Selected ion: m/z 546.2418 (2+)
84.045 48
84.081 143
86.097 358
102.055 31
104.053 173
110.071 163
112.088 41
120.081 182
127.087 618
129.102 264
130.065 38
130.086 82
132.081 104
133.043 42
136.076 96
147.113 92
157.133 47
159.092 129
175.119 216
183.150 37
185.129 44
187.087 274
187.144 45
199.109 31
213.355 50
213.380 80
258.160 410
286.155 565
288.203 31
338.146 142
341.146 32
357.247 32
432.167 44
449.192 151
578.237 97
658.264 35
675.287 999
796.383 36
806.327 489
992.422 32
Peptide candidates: {"VWMPENC(cam)R": 0.99}
Elemental formula: C46H70N14O13S2
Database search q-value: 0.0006
Neutral mass: 1090.469 Da
Peak labels:
84.045 48 imm. E-H2O
84.081 143 unknown
86.097 358 unknown
102.055 31 imm. E
104.053 173 imm. M
110.071 163 unknown
112.088 41 imm. R-NH3
120.081 182 unknown
127.087 618 unknown
129.102 264 unknown
130.065 38 unknown
130.086 82 unknown
132.081 104 unknown
133.043 42 imm. C(cam)
136.076 96 unknown
147.113 92 unknown
157.133 47 unknown
159.092 129 imm. W
175.119 216 y1
183.150 37 unknown
185.129 44 unknown
187.087 274 unknown
187.144 45 unknown
199.109 31 unknown
213.355 50 unknown
213.380 80 unknown
258.160 410 a2
286.155 565 b2
288.203 31 unknown
338.146 142 y5^2+
341.146 32 int PEN
357.247 32 unknown
432.167 44 y3-NH3
449.192 151 y3
578.237 97 y4
658.264 35 y5-NH3
675.287 999 y5
796.383 36 unknown
806.327 489 y6
992.422 32 unknown

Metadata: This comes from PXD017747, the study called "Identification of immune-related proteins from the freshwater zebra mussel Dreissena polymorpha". Sample source (organism): Dreissena polymorpha. The proteins underwent trypsin digestion. Spectrometer: Q Exactive HF.